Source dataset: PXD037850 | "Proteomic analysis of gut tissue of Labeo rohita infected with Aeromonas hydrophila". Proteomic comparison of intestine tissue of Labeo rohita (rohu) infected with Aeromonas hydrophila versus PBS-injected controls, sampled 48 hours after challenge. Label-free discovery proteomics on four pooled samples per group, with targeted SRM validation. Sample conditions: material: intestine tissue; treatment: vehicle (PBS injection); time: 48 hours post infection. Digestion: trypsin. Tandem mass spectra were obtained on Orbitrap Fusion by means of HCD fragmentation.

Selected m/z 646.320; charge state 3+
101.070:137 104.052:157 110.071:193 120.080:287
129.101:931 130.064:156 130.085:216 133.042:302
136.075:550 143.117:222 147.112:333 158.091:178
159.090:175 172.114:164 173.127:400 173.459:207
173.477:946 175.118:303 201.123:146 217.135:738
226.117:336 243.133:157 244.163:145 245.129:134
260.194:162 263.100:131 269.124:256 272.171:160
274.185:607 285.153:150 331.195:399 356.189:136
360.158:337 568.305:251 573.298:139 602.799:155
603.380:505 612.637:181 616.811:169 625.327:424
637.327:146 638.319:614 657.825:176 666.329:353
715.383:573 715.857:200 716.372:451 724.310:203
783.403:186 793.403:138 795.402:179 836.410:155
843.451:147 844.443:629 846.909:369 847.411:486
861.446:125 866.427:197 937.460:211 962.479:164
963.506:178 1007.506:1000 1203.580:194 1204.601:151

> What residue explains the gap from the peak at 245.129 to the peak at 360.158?
For a gap of 115.029, the match is aspartate (D), with residue mass 115.027.

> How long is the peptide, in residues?
17 residues in total.

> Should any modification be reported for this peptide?
No.

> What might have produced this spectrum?
1) MLDFVQGSSEKPQTDVR (near certain)

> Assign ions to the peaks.
Imm-Q at 101.070; Imm-M at 104.052; Imm-F at 120.080; y1-NH3+ at 158.091; y1+ at 175.118; a2+ at 217.135; b2+ at 245.129; y2+ at 274.185; internal-VQG at 285.153; b3+ at 360.158; y12-NH3++ at 657.825; y12++ at 666.329; y6+ at 715.383; y13++ at 715.857; y7+ at 843.451; y15++ at 846.909; y15++ 13C at 847.411; y11+ at 1203.580

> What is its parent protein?
Neutral alpha-glucosidase AB (ROHU_005566, A0A498N589), residues 1239 to 1255.

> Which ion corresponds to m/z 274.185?
The peak at m/z 274.185 is the ion y2+, which here means the last 2 residues (VR), charge 1+.